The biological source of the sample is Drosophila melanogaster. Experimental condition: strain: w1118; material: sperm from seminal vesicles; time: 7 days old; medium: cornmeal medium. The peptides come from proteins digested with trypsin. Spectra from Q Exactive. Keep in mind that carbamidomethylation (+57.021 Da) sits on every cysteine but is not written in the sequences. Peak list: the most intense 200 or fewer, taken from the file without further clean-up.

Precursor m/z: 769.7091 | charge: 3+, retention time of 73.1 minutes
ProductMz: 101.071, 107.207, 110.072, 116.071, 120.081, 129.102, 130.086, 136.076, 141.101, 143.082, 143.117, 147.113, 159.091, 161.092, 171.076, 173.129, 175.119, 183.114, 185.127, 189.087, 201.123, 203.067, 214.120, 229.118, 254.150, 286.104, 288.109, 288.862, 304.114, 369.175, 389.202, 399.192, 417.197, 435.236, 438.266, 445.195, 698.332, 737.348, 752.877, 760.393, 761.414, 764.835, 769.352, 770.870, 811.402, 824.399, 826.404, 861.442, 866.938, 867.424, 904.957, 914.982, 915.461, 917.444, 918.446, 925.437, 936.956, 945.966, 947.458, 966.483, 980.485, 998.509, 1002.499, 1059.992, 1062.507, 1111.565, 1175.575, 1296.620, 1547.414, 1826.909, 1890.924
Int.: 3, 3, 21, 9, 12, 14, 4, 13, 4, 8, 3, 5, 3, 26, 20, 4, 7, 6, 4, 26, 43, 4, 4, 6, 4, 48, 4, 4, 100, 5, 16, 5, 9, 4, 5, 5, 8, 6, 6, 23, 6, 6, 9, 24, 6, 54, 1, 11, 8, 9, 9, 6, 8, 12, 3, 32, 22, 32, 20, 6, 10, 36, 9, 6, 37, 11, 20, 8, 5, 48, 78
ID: TSDIGTLDTDIIHTPYELM(ox)R [99%]
Formula: C99H159N25O36S; Explained intensity: 70%; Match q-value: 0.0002; Protein match: Uncharacterized protein (NEST:bs08h12, Q8IPV8); Residues: 21-40; Neutral mass: 2306.105 Da; Stretches of unproven order: T1-S2, L7-D8, T9-I11, P15-E17, L18-M19
Peak labels: 110.072 = imm(H) | 136.076 = imm(Y) | 161.092 = a2 | 171.076 = b2-H2O | 175.119 = y1 | 189.087 = b2 | 201.123 = internal-DI-CO | 203.067 = internal-SD | 229.118 = internal-DI | 286.104 = b3-H2O | 304.114 = b3 | 389.202 = a4 | 399.192 = b4-H2O | 417.197 = b4 | 435.236 = y3 | 445.195 = internal-LDTD | 752.877 = y12++ | 760.393 = y6-CH4SO | 824.399 = y6 | 861.442 = y7-CH4SO | 866.938 = y14++ | 917.444 = y15++ | 925.437 = y7 | 936.956 = b17++ | 945.966 = y16++ | 998.509 = y8-CH4SO | 1002.499 = y17++ | 1062.507 = y8 | 1175.575 = y9 | 1890.924 = y16